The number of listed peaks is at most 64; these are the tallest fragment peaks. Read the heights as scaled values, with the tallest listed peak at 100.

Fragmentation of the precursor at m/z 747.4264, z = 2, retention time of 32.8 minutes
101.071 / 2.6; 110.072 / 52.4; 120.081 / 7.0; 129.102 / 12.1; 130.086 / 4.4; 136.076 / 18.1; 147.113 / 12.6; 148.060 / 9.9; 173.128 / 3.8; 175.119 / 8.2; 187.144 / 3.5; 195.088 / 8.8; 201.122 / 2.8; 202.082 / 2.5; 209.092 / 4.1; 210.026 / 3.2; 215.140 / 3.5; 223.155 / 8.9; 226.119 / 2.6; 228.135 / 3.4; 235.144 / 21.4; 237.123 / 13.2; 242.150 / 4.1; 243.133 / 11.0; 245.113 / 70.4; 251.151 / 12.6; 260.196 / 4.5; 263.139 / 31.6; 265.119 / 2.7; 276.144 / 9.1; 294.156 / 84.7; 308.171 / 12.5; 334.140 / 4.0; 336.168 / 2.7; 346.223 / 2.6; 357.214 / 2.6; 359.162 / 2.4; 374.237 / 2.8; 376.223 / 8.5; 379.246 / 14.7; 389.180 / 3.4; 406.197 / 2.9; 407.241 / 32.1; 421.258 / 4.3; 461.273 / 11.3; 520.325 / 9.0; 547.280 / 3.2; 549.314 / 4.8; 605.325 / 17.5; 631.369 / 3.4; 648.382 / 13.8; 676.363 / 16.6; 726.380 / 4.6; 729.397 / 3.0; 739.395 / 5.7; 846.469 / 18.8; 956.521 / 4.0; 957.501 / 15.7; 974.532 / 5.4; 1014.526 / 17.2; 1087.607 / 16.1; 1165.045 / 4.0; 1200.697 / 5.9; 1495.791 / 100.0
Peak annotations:
y1 147.113
y2 260.196
y3 374.237
y4 461.273
y6 605.325
y7 676.363
y9 846.469
y10 974.532
y11 1087.607
y12 1200.697
b3 294.156
b4 407.241
b5 520.325
b6 648.382
y1-NH3 130.086
y3-NH3 357.214
y8-H2O 729.397
y10-H2O 956.521
y10-NH3 957.501
b3-H2O 276.144
a2 129.102
a4 379.246
GH internal 195.088
SN internal 202.082
HL-CO internal 223.155
QV internal 228.135
IQ internal 242.150
HL internal 251.151
GHL internal 308.171
GHLI internal 421.258
imm(Q) 101.071
imm(H) 110.072
Match: VGHLIQVAAGSSNLK
Match confidence: near certain
Modifications: none
Chemical formula: C65H112N20O20
Theoretical neutral mass: 1492.8362 Da
Error: +1.4 ppm
Bonds covered: 10 of 14
Source protein: Aldehyde dehydrogenase, mitochondrial (Aldh2, P47738)
Organism: Mus musculus
Measured neutral mass: 1492.838 Da

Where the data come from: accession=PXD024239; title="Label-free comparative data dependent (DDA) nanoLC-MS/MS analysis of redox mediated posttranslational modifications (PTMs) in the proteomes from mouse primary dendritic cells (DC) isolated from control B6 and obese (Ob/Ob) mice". Origin (species): Mus musculus. Splenic dendritic cells (Flt3-L expanded) lysed; reduced (TCEP), alkylated (iodoacetamide), digested with Lys-C, trypsin and Glu-C; C18 desalted. Easy nLC 1000, 120 min gradient, Q Exactive HF positive DDA top15 HCD; technical duplicates. Protein digestion was performed with trypsin. Mass spectrometer used: Q Exactive HF.